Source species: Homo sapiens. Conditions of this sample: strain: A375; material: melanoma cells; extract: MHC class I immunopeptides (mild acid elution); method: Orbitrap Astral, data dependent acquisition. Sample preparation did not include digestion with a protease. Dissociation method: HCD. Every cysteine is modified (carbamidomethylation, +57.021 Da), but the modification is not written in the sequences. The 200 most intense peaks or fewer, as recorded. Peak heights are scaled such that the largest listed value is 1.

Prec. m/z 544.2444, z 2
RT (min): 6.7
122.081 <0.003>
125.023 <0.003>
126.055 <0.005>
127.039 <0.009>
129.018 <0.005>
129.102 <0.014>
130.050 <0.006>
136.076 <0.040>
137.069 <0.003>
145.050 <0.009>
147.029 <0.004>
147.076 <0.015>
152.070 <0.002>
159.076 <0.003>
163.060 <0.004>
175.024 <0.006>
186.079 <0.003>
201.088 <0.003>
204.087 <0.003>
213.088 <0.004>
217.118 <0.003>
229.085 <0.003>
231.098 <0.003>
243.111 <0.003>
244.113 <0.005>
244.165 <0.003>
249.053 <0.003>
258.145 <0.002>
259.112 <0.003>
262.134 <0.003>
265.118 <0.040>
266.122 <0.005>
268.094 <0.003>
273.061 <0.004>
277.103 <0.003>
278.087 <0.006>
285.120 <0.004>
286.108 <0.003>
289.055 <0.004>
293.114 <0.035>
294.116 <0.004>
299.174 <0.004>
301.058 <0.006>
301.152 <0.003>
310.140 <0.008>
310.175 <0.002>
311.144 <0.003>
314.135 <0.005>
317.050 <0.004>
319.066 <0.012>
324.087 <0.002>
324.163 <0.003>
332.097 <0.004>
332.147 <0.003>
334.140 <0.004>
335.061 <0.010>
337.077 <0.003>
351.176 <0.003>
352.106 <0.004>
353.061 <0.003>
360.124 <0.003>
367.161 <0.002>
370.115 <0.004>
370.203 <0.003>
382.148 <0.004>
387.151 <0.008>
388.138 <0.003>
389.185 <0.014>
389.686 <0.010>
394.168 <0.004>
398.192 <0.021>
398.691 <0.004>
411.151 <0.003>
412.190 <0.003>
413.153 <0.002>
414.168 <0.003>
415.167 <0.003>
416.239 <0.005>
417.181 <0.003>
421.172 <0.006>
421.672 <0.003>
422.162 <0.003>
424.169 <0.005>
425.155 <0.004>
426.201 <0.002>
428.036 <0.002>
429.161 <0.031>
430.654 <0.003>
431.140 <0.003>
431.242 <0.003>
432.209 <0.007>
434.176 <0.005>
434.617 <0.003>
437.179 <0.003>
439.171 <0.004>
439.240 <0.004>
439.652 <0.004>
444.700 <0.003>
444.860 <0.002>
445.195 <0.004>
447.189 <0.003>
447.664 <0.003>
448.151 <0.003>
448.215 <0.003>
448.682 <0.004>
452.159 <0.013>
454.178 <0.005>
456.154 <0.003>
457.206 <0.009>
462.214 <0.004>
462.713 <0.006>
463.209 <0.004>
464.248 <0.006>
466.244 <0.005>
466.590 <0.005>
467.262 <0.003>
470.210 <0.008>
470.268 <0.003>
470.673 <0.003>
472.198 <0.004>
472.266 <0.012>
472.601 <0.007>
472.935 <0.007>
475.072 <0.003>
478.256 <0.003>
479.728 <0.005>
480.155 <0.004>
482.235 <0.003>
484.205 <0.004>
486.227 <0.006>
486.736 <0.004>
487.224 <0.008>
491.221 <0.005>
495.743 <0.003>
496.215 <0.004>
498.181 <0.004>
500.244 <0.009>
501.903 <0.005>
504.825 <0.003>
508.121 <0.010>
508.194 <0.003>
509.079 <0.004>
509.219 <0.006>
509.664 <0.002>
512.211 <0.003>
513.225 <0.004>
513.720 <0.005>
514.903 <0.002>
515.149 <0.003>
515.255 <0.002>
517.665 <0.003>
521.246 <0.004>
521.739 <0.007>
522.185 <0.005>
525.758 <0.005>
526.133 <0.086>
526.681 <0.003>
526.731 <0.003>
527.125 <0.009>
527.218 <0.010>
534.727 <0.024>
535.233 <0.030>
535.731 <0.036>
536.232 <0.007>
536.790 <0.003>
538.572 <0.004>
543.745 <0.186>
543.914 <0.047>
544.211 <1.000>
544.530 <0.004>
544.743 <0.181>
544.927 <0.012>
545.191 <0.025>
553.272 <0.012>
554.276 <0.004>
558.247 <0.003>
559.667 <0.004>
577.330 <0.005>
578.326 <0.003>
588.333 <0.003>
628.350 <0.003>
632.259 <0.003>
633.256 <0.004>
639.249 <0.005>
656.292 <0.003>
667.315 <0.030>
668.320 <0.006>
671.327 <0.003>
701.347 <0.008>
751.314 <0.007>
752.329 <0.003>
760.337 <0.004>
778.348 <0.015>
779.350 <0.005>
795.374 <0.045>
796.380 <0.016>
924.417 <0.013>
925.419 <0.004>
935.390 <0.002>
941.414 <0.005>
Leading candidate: YEQNSRYQ (99%)
Mods: none
Chemical formula: C46H66N14O17
Intensity explained: 16%
Bonds covered: 7 of 7
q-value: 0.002
From protein: Alpha-N-acetylglucosaminidase (NAGLU, P54802)
Organism: Homo sapiens
Stretches of unproven order: none
Assignments:
- y1, 147.076
- y2, 310.140
- y3, 466.244
- y4, 553.272
- y5, 667.315
- y6, 795.374
- y6++, 398.192
- y7, 924.417
- y7++, 462.713
- b2, 293.114
- b3, 421.172
- b6, 778.348
- b7, 941.414
- y1-NH3, 130.050
- y6-H2O++, 389.185
- b6-H2O, 760.337
- a2, 265.118
- precursor-NH3++, 535.731
- int(QN), 243.111
- int(NSRY), 521.246
- immonium Y, 136.076
- a2 13C, 266.122
- b2 13C, 294.116
- y2 13C, 311.144
- y6-H2O++ 13C, 389.686
- y6++ 13C, 398.691
- y7++ 13C, 463.209
- precursor-NH3++ 13C, 536.232
- y4 13C, 554.276
- y5 13C, 668.320
- b6 13C, 779.350
- y6 13C, 796.380
- y7 13C, 925.419